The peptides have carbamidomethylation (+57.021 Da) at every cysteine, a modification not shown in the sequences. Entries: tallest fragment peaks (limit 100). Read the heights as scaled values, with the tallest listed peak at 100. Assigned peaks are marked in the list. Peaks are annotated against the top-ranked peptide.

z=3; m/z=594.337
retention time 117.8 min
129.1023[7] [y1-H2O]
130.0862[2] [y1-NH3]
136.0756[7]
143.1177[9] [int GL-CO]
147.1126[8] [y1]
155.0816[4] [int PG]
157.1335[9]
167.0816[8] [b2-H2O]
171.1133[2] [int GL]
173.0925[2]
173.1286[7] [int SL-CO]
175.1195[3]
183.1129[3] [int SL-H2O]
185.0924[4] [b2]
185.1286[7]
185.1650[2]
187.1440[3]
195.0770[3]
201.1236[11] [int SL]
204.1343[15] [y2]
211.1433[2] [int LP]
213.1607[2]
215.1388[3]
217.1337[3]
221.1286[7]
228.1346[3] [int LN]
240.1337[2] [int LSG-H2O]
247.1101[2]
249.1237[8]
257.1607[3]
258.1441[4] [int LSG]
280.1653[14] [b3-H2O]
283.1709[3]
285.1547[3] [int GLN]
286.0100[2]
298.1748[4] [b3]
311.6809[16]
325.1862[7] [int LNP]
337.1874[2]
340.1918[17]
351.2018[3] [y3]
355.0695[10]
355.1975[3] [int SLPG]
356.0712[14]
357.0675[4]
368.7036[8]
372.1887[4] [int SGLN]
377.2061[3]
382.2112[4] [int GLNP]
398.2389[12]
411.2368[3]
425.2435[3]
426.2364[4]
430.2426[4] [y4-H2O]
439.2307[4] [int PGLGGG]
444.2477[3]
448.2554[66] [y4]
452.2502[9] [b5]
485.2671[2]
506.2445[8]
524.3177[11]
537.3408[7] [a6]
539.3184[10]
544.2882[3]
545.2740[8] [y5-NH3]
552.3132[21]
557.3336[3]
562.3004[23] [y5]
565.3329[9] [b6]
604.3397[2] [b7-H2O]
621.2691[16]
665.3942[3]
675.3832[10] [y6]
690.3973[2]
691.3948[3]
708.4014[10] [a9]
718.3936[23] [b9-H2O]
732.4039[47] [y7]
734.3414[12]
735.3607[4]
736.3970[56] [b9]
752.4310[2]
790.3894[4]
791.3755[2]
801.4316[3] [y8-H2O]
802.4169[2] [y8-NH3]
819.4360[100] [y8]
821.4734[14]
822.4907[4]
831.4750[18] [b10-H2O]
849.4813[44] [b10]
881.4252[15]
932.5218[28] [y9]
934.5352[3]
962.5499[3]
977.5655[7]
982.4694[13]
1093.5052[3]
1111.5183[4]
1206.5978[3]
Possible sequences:
* PSLPGLGGGLLSGLNPFGK | 0.99
Matched intensity: 64% | Bonds covered: 14 of 18 | Protein: Signal recognition particle protein (ffh, A0ABX6EHS4) | Position in protein: 492-510 | Precursor neutral mass: 1779.989 Da | Residues the ladder does not order: P1-S2, P4-G5

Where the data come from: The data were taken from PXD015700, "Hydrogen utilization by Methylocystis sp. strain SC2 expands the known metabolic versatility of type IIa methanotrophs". The material is from Methylocystis hydrogenophila. Experimental condition: strain: SC2; material: cells. Protein cleavage by trypsin. MS instrument: Q Exactive.